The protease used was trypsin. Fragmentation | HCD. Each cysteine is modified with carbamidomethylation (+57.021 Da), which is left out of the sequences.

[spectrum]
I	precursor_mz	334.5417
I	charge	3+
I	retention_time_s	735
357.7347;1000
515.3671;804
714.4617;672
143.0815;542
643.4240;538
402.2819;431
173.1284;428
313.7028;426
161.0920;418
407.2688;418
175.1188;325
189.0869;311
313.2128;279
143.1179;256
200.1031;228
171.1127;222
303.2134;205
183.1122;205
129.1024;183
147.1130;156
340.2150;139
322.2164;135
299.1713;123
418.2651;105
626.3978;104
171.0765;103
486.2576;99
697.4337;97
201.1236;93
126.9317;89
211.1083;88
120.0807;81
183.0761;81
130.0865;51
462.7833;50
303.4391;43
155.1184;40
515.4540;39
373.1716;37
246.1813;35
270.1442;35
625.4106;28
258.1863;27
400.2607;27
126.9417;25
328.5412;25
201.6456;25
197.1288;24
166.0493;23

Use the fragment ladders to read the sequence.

The precursor is at m/z 334.5417, its charge is 3+, and its neutral mass is 1000.603 Da.

y-ion ladder, read starting at the C-terminus, from H2O plus a proton (19.018):
y1 175.1188: +156.1010 = R
y2 303.2134: +128.0946 = K
y3 402.2819: +99.0685 = V
y4 515.3671: +113.0852 = L/I
y5 643.4240: +128.0569 = Q
y6 714.4617: +71.0377 = A
MH+ minus the last y ion: 287.15 = a gap that could be M + R

The steps fix [287.15 Da]AQLVKR, where a mass stands for residues that they leave open. Each L may be isoleucine.

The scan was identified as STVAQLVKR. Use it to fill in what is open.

Gap 287.15 -> STV (287.148)
Whole peptide: calculated 1000.603 Da, measured 1000.603.

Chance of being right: 99%
Interpreted peaks: int(VA-CO) at 143.12 | a2 at 161.09 | b2-H2O at 171.08 | int(VA) at 171.11 | int(TV-CO) at 173.13 | y1 at 175.12 | int(TV-H2O) at 183.11 | b2 at 189.09 | int(AQ) at 200.10 | int(TV) at 201.12 | y3²⁺ at 201.65 | y4²⁺ at 258.19 | b3-H2O at 270.14 | int(VAQ) at 299.17 | y2 at 303.21 | y5-NH3²⁺ at 313.70 | y5²⁺ at 322.22 | prec-H2O³⁺ at 328.54 | y6²⁺ at 357.73 | y3 at 402.28 | y7²⁺ at 407.27 | y4 at 515.37 | y5-NH3 at 626.40 | y5 at 643.42 | y6-NH3 at 697.43 | y6 at 714.46